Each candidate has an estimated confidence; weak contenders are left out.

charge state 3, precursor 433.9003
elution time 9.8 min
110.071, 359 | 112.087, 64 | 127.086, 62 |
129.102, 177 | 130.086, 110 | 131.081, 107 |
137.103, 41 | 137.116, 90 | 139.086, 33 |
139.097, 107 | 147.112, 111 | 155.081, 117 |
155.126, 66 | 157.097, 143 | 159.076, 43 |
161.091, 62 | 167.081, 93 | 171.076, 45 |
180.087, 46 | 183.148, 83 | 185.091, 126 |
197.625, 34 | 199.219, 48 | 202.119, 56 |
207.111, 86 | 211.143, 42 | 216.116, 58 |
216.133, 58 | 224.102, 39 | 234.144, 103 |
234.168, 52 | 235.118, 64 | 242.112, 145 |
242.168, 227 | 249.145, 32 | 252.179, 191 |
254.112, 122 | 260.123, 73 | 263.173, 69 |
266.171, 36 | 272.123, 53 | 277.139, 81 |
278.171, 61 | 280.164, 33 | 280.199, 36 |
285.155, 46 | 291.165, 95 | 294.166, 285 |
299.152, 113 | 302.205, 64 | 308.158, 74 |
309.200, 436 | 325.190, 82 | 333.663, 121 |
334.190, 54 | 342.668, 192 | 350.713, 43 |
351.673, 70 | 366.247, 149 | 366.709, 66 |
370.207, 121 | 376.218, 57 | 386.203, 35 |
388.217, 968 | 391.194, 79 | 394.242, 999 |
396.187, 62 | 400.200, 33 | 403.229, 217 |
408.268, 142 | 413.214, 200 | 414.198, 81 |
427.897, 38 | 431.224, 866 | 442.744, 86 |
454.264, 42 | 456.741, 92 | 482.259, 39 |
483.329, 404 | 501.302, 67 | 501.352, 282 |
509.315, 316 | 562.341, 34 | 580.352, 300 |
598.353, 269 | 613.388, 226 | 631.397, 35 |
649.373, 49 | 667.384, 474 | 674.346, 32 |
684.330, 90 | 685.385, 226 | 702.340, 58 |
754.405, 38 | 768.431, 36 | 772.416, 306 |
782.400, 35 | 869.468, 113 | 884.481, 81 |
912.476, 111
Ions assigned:
| m/z | ion |
|---|---|
| 110.071 | immonium H |
| 112.087 | immonium R-NH3 |
| 127.086 | internal-PG-CO |
| 129.102 | y1-H2O |
| 130.086 | y1-NH3 |
| 147.112 | y1 |
| 155.081 | internal-PG |
| 157.097 | internal-PS-CO |
| 167.081 | internal-PS-H2O |
| 183.148 | internal-PL-CO |
| 185.091 | internal-PS |
| 207.111 | b3-H2O^2+ |
| 211.143 | internal-PL |
| 216.116 | b3^2+ |
| 216.133 | y2-H2O |
| 224.102 | internal-PGS-H2O |
| 234.144 | y2 |
| 235.118 | internal-HP |
| 242.112 | internal-PGS |
| 254.112 | internal-PSS-H2O |
| 266.171 | a2 |
| 272.123 | internal-PSS |
| 277.139 | b2-NH3 |
| 291.165 | y3 |
| 294.166 | b2 |
| 299.152 | b5-H2O^2+ |
| 308.158 | b5^2+ |
| 334.190 | y7-H2O^2+ |
| 342.668 | b6-H2O^2+ |
| 351.673 | b6^2+ |
| 370.207 | y4-H2O |
| 388.217 | y4 |
| 391.194 | b7-H2O^2+ |
| 400.200 | b7^2+ |
| 403.229 | a3 |
| 413.214 | b3-H2O |
| 414.198 | b3-NH3 |
| 427.897 | prec-H2O^3+ |
| 431.224 | b3 |
| 456.741 | b8^2+ |
| 482.259 | internal-PSSPL |
| 501.302 | y5 |
| 598.353 | y6 |
| 674.346 | a6 |
| 684.330 | b6-H2O |
| 685.385 | y7 |
| 702.340 | b6 |
| 754.405 | y8-H2O |
| 772.416 | y8 |
| 869.468 | y9 |
| 884.481 | a8 |
| 912.476 | b8 |
Sequence: RHHPSSPLPGSK - 99%
Mods: none
Formula: C56H90N20O16
Precursor error: -4.1 ppm
Bonds covered: 10 of 11
Protein: KAT8 regulatory NSL complex subunit 3 (KANSL3, Q9P2N6)
Position in protein: 628-639

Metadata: The sample derives from Homo sapiens. Recorded for this sample: strain: HEK293; material: cells; method: SILAC labelling; fraction: 04. The proteins were cleaved with trypsin. The experiment used HCD for fragmentation.